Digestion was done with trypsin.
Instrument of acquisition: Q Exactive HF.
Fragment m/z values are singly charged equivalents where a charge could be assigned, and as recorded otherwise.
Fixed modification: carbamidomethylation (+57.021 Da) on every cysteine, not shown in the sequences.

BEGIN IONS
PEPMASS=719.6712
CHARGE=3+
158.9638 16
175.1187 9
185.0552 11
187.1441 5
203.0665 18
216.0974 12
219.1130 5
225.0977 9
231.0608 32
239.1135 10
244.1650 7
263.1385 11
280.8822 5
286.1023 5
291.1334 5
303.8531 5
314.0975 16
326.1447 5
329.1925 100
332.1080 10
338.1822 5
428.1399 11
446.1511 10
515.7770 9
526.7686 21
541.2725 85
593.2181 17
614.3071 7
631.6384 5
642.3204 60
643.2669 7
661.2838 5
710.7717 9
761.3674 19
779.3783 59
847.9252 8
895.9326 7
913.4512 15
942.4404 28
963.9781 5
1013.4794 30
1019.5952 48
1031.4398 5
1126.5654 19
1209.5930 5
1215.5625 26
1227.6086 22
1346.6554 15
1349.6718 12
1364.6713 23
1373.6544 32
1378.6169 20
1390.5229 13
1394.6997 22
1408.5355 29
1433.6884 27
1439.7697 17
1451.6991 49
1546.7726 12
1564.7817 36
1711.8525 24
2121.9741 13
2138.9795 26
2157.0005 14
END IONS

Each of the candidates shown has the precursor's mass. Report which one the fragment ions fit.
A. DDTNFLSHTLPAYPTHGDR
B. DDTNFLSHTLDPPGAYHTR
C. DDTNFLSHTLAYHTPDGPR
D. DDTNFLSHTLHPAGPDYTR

C, that is, DDTNFLSHTLAYHTPDGPR.

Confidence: near certain
Fragment assignments: 175.1187 is y1, 329.1925 is y3, 541.2725 is y5, 642.3204 is y6, 779.3783 is y7, 942.4404 is y8, 1013.4794 is y9, 1126.5654 is y10, 1227.6086 is y11, 614.3071 is y11²⁺, 1364.6713 is y12, 1451.6991 is y13, 1564.7817 is y14, 1711.8525 is y15, 913.4512 is y16²⁺, 963.9781 is y17²⁺, 231.0608 is b2, 332.1080 is b3, 446.1511 is b4, 593.2181 is b5, 1031.4398 is b9, 1215.5625 is b11, 1378.6169 is b12, 761.3674 is y7-H2O, 1209.5930 is y11-H2O, 1346.6554 is y12-H2O, 1433.6884 is y13-H2O, 1546.7726 is y14-H2O, 314.0975 is b3-H2O, 428.1399 is b4-H2O, 203.0665 is a2, 2157.0005 is precursor, 216.0974 is internal-TN, 225.0977 is internal-SH, 239.1135 is internal-HT, 326.1447 is internal-SHT, 338.1822 is internal-LSH